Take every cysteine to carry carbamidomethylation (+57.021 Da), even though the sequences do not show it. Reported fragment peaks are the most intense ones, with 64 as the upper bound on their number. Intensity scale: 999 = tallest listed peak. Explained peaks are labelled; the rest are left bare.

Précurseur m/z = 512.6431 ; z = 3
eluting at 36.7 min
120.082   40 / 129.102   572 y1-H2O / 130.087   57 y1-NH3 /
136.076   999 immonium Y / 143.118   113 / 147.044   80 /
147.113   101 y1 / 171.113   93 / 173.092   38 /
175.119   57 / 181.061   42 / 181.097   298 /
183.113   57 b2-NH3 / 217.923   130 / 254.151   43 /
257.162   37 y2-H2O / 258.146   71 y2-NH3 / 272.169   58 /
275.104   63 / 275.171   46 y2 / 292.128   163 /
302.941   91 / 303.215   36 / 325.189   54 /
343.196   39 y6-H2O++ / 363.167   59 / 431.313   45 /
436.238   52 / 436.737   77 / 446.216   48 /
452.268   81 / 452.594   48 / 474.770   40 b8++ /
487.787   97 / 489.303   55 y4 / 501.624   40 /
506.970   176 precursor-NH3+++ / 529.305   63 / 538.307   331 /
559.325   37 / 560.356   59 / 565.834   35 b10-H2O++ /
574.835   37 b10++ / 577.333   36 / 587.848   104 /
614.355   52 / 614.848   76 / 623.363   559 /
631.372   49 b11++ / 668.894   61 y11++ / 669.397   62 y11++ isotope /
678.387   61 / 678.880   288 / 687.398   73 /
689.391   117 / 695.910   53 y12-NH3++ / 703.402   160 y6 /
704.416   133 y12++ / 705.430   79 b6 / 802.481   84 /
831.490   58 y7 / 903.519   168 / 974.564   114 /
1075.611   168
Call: KATKYLKDVTLQK
Conf.: confident
Share of listed intensity explained: 41%; Bond coverage: 9 of 12; Organism: Homo sapiens; Observed mass: 1534.907 Da; Order taken from the database: T3-L6
Likely interfering peptide: YQAVTATLEEKRK/3 at m/z 512.95, with b2 = 292.128, y2 = 303.215, b3 = 363.167, y5 = 689.391, y6 = 802.481, y7 = 903.519, y8 = 974.564, y9 = 1075.611

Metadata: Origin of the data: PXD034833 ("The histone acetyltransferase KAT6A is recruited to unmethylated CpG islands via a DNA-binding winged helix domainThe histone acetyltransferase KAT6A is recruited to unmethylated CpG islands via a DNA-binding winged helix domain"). Organism of origin: Homo sapiens. Experimental condition: strain: HEK293; material: cells; extract: FLAG immunoprecipitation. Proteins were proteolysed with trypsin. These are HCD spectra acquired on Q Exactive HF.